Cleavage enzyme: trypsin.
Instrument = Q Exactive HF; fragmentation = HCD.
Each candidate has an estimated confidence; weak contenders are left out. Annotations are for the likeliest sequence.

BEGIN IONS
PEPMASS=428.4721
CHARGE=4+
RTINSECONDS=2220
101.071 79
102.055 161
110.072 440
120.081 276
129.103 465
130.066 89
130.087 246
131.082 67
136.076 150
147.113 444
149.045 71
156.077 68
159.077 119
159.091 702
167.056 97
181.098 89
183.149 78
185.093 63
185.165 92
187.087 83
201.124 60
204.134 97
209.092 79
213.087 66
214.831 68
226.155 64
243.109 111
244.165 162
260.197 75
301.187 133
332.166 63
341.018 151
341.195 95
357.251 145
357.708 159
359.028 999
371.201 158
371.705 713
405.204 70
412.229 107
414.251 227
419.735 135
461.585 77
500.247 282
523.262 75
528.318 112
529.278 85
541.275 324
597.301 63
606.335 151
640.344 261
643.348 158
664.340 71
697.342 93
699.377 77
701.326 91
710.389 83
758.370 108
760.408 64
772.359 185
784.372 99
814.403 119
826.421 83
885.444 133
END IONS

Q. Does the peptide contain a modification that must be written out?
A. Yes, the following: deamidation on N6.

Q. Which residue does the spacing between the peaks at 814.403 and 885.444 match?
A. It works out to 71.041, which fits alanine (A) (residue mass 71.037).

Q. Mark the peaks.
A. 147.113 is y1 +K, 204.134 is y2 +G, 341.195 is y3 +H, 412.229 is y4 +A, 541.275 is y5 +E, 181.098 is y5(3+), 640.344 is y6 +V, 826.421 is y7 +W, 500.247 is y14(3+), 699.377 is b7, 814.403 is b8 +D, 885.444 is b9 +A, 129.103 is y1-H2O, 130.087 is y1-NH3, 523.262 is y5-H2O, 405.204 is y7-NH3(2+), 185.165 is a2, 102.055 is imm(E), 110.072 is imm(H), 159.091 is imm(W)

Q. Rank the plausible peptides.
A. {"IVRASN(+0.98)GDAWVEAHGK": "90%"}

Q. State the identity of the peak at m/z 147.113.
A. m/z 147.113 corresponds to y1, i.e. the last residue (K), charge 1+.

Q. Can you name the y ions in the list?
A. y1, y2, y3, y4, y5, y6, y7 and y14.